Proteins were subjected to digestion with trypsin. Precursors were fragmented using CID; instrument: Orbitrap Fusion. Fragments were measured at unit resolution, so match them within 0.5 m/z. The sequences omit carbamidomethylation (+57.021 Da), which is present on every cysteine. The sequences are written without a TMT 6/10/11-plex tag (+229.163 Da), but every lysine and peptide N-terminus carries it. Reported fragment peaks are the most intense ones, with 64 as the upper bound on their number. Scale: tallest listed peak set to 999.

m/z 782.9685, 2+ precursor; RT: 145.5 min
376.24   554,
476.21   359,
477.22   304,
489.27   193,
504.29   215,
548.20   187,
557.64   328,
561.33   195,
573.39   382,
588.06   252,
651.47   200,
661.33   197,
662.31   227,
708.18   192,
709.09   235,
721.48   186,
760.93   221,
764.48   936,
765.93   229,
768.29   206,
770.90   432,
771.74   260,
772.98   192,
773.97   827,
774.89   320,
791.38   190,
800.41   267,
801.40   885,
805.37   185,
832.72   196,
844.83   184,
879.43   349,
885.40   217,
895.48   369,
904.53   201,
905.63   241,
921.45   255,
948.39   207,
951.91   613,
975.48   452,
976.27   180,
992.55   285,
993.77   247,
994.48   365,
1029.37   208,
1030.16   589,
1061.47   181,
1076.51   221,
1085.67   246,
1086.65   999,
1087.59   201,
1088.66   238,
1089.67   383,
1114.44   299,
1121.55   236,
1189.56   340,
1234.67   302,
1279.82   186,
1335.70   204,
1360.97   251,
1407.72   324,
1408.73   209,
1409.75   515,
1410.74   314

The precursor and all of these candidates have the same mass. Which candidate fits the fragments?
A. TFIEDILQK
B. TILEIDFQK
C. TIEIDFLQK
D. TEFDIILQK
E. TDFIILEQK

C (TIEIDFLQK). The b and y ions that match come to 7 for A, 11 for B, 13 for C, 6 for D and 5 for E.

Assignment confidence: 99%
Assigned peaks: y1 = 376.24 | y2 = 504.29 | y4 = 764.48 | y5 = 879.43 | y6 = 992.55 | y7 = 1121.55 | y7^2+ = 561.33 | y8 = 1234.67 | b3 = 573.39 | b5 = 801.40 | b6 = 948.39 | b7 = 1061.47 | b8 = 1189.56 | precursor-18^2+ = 773.97